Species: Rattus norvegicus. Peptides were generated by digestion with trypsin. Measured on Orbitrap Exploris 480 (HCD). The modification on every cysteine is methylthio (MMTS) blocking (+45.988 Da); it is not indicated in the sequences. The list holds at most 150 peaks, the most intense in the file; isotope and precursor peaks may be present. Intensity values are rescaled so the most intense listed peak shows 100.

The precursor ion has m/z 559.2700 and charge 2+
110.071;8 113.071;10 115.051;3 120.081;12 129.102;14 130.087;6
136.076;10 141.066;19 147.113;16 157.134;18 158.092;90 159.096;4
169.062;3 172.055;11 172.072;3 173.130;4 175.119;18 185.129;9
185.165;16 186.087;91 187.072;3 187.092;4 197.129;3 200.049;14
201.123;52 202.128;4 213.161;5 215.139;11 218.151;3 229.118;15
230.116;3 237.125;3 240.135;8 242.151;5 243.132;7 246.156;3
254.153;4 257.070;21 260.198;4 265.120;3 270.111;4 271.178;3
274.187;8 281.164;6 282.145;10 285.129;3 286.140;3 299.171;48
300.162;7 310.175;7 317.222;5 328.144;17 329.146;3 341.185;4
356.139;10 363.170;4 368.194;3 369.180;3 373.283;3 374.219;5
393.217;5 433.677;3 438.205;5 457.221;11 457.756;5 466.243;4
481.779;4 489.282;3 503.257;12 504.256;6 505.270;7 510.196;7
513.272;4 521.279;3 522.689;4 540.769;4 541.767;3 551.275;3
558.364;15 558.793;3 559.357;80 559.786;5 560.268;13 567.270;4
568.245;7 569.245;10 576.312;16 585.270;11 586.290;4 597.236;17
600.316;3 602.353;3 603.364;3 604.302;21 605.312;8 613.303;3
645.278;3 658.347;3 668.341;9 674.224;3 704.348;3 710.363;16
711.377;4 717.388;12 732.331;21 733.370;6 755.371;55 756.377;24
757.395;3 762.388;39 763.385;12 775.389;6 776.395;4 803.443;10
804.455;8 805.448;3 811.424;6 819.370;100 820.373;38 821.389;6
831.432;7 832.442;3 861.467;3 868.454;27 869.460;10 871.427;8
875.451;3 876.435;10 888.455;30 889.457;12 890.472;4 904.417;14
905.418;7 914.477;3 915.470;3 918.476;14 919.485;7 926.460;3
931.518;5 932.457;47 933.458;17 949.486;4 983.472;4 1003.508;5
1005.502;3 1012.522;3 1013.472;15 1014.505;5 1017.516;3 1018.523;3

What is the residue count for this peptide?
A total of 9 residues.

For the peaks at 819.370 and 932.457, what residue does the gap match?
Observed 113.087, residue mass 113.084, matched to leucine or isoleucine (L/I).

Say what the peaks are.
y1: 147.113
y2: 310.175
y4: 585.270
y5: 732.331
y6: 819.370
y7: 932.457
b2: 186.087
b3: 299.171
y1-H2O: 129.102
y1-NH3: 130.087
y4-NH3: 568.245
y5-CH4SO: 668.341
y6-CH4SO: 755.371
y7-CH4SO: 868.454
b2-NH3: 169.062
b3-H2O: 281.164
b3-NH3: 282.145
b4-H2O: 368.194
b4-NH3: 369.180
a2: 158.092
a3: 271.178
Imm-F: 120.081
Imm-Y: 136.076
a2 13C: 159.096
b2 13C: 187.092
y6-CH4SO 13C: 756.377
y6 13C: 820.373
y7-CH4SO 13C: 869.460
y7 13C: 933.458

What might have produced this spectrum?
NAISFQM[Oxidation]YK (99%)

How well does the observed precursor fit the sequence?
A theoretical m/z of 559.2710 puts the error at -1.7 ppm.

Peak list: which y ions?
y1, y2, y4, y5, y6 and y7.